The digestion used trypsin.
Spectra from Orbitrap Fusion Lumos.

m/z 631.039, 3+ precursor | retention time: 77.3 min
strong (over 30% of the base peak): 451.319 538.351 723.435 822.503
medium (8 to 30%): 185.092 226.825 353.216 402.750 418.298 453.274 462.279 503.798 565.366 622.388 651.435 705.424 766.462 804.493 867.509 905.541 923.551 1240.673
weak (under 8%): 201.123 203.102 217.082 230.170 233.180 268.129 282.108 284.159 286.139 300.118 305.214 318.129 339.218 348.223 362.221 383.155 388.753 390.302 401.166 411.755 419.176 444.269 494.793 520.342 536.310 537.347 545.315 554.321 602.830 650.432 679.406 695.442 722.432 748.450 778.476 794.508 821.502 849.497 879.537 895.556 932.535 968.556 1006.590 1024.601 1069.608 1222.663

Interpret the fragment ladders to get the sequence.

The 3+ precursor at m/z 631.039 corresponds to a neutral mass of 1890.095 Da.

y series read C-terminus first; origin at water plus a proton (19.018):
y1 451.319: +432.301 = K(+304.21)
y2 538.351: +87.032 = S
y3 651.435: +113.084 = L/I
y4 766.462: +115.027 = D
y5 867.509: +101.047 = T
y6 968.556: +101.047 = T
y7 1069.608: +101.052 = T
From the last y ion to the intact peptide (MH+): 821.49 = a stretch that the mass alone does not identify

b series, N-terminal residue first, counted from a proton (1.007):
b1 418.298: +417.291 = L/I with the terminal +304.21
b2 565.366: +147.068 = F
b3 622.388: +57.022 = G
b4 723.435: +101.047 = T
b5 822.503: +99.068 = V
b6 923.551: +101.048 = T
b7 1024.601: +101.050 = T
b9 1240.673: +216.072 = possibly D + T, or E + S (order not shown)
Subtract the last b ion from the whole peptide (MH+, less water): 632.42 = a stretch that the mass alone does not identify

So the match is (tmtpro)-LFGTVTTTDISK(tmtpro), and its mass works out to 1890.096 Da. The mass differences alone cannot distinguish L from I.

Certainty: near certain
Assignments:
- 185.092: internal TT-H2O
- 201.123: internal TV
- 203.102: internal TT
- 217.082: internal TD
- 300.118: internal TTD-H2O
- 305.214: intact tag
- 318.129: internal TTD
- 390.302: a1
- 418.298: b1
- 419.176: internal TTTD
- 451.319: y1
- 520.342: y2-H2O
- 538.351: y2
- 565.366: b2
- 622.388: b3
- 651.435: y3
- 695.442: a4
- 705.424: b4-H2O
- 723.435: b4
- 748.450: y4-H2O
- 766.462: y4
- 794.508: a5
- 804.493: b5-H2O
- 822.503: b5
- 849.497: y5-H2O
- 867.509: y5
- 895.556: a6
- 905.541: b6-H2O
- 923.551: b6
- 968.556: y6
- 1006.590: b7-H2O
- 1024.601: b7
- 1069.608: y7
- 1222.663: b9-H2O
- 1240.673: b9